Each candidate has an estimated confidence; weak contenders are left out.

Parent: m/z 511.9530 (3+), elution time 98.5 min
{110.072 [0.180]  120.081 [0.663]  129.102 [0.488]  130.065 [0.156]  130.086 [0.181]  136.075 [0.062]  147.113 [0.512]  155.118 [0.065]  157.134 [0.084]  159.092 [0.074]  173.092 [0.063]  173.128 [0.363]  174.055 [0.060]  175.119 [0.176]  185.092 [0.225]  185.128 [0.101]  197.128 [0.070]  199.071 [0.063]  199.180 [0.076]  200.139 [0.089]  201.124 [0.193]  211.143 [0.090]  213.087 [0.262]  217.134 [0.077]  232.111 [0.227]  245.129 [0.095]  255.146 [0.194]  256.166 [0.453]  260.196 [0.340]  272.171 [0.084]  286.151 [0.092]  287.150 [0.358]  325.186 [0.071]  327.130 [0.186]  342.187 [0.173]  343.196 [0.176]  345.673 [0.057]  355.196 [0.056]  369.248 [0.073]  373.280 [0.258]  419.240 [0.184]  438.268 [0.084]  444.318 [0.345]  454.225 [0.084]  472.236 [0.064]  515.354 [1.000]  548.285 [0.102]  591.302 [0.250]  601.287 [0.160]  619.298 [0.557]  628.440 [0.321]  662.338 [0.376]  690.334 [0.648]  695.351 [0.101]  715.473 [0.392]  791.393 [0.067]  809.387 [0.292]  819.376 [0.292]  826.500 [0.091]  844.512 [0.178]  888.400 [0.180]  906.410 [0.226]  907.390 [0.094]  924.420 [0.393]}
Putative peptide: ERWFAESLAALLK (almost certain, 99%)
Precursor error: +1.3 ppm
Share of listed intensity explained: 66%
Cleavages seen: 10 of 12
Protein: Amidohydrolase family protein (MXAN_0094, Q1DG46)
Protein's organism: Myxococcus xanthus
Stretches of unproven order: E1-R2, W3-F4
Interpreted peaks: 120.08 (Imm-F), 129.10 (y1-H2O), 130.09 (y1-NH3), 147.11 (y1), 157.13 (int. LA-CO), 159.09 (Imm-W), 173.13 (int. SL-CO), 185.13 (int. LA), 201.12 (int. SL), 256.17 (int. LAA), 260.20 (y2), 286.15 (b2), 343.20 (int. SLAA), 345.67 (b5++), 369.25 (int. LAAL), 373.28 (y3), 444.32 (y4), 515.35 (y5), 591.30 (a4), 601.29 (b4-H2O), 619.30 (b4), 628.44 (y6), 662.34 (a5), 690.33 (b5), 715.47 (y7), 819.38 (b6), 826.50 (y8-H2O), 844.51 (y8), 888.40 (b7-H2O), 906.41 (b7)

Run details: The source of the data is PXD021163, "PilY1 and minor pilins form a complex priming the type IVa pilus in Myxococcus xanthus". Organism of origin: Myxococcus xanthus DK 1622. Experimental condition: strain: DK1622 derivative. Digestion protease: trypsin. The mass spectrometer was Q Exactive.